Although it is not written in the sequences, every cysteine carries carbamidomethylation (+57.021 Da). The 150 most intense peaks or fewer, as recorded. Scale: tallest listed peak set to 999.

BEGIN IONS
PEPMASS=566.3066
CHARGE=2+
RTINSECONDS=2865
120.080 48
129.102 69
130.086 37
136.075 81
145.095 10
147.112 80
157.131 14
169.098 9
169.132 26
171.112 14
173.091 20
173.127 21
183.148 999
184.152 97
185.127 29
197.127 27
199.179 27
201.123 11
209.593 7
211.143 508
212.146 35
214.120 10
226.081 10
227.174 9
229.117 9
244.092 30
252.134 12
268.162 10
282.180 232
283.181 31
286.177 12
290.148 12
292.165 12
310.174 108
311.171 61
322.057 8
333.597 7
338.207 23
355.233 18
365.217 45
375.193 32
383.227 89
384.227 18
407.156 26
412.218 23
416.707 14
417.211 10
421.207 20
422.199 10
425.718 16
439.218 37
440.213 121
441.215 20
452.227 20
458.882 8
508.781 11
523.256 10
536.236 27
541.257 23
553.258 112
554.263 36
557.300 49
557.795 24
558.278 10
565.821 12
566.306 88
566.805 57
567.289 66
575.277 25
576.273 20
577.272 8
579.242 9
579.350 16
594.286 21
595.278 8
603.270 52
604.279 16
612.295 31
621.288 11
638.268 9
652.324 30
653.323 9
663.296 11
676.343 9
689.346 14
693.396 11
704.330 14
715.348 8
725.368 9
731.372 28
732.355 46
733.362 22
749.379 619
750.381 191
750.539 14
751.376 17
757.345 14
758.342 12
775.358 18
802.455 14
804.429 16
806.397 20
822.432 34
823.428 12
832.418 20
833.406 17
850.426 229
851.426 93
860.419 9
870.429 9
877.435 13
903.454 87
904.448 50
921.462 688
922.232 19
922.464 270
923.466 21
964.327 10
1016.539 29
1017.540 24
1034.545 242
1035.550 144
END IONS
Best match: PLATPVNEYK
Confidence: confident
Calculated monoisotopic mass: 1130.5972 Da
Bonds covered: 9 of 9
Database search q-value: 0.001
Residues whose order the peaks leave open: none
Matched peaks:
y1+ 147.112
y2+ 310.174
y3+ 439.218
y4+ 553.258
y5+ 652.324
y6+ 749.379
y6++ 375.193
y7+ 850.426
y7++ 425.718
y8+ 921.462
y9+ 1034.545
b2+ 211.143
b3+ 282.180
b4+ 383.227
b6+ 579.350
b7+ 693.396
b8+ 822.432
y1-H2O+ 129.102
y1-NH3+ 130.086
y2-H2O+ 292.165
y3-H2O+ 421.207
y4-NH3+ 536.236
y6-H2O+ 731.372
y6-NH3+ 732.355
y7-H2O+ 832.418
y7-NH3+ 833.406
y8-H2O+ 903.454
y8-H2O++ 452.227
y9-H2O+ 1016.539
b4-H2O+ 365.217
b8-H2O+ 804.429
a2+ 183.148
a4+ 355.233
precursor-H2O++ 557.300
precursor-NH3++ 557.795
precursor++ 566.306
AT-CO internal 145.095
LA-CO internal 157.131
PV-CO internal 169.132
AT internal 173.091
LA internal 185.127
PV internal 197.127
VN internal 214.120
NE-H2O internal 226.081
NE internal 244.092
LAT-H2O internal 268.162
LAT internal 286.177
PVN internal 311.171
NEY internal 407.156
TPVN internal 412.218
PVNE internal 440.213
PVNEY internal 603.270
immonium Y 136.075
a2+ iso1 184.152
b2+ iso1 212.146
b3+ iso1 283.181
b4+ iso1 384.227
PVNE internal iso1 441.215
y4+ iso1 554.263
precursor++ iso1 566.805
PVNEY internal iso1 604.279
y5+ iso1 653.323
y6-NH3+ iso1 733.362
y6+ iso1 750.381
b8+ iso1 823.428
y7+ iso1 851.426
y8+ iso1 922.464
y8+ iso2 923.466
y9-H2O+ iso1 1017.540
y9+ iso1 1035.550

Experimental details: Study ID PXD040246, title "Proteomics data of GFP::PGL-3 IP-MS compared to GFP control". The sample was prepared from Caenorhabditis elegans. Experimental condition: material: embryos; treatment: heat stress (26 °C); extract: GFP-Trap immunoprecipitation. Protein digestion was performed with trypsin. Fragmentation by HCD; spectra measured on Orbitrap Exploris 480.